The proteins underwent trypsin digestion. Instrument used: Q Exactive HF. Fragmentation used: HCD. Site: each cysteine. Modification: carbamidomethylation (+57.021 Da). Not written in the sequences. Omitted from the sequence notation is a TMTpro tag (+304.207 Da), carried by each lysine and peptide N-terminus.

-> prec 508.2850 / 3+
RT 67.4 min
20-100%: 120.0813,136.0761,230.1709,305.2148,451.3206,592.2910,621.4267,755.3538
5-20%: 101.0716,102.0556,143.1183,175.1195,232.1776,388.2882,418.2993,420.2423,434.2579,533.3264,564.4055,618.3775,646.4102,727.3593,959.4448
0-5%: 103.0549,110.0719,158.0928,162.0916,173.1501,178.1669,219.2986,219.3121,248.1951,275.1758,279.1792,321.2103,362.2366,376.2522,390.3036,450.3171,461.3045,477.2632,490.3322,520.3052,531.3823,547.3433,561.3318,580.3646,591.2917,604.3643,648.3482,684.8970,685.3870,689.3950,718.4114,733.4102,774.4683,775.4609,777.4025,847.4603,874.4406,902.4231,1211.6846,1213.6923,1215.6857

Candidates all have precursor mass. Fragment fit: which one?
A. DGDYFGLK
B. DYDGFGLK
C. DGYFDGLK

A

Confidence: secure
Ions assigned:
120.0813  Imm-F
136.0761  Imm-Y
305.2148  intact tag
420.2423  b1
451.3206  y1
477.2632  b2
564.4055  y2
592.2910  b3
621.4267  y3
727.3593  a4
755.3538  b4
902.4231  b5
959.4448  b6